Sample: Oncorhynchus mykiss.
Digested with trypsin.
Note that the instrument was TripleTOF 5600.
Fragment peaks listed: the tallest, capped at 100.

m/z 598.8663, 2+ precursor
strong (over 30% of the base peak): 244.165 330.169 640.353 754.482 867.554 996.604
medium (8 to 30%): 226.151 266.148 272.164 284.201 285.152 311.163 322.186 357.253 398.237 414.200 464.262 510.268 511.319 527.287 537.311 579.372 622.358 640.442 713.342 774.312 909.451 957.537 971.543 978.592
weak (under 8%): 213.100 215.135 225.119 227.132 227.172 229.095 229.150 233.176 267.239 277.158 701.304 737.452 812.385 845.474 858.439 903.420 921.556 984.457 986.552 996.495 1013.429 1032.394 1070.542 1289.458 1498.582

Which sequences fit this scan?
* TVEINGIIIPK | confident, 99%

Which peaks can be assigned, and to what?
244.17 = y2, 330.17 = b3, 357.25 = y3, 398.24 = int INGI, 414.20 = int EING, 640.44 = y6, 737.45 = y7-17, 754.48 = y7, 867.55 = y8, 978.59 = y9-18, 996.60 = y9

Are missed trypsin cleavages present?
Count: 0.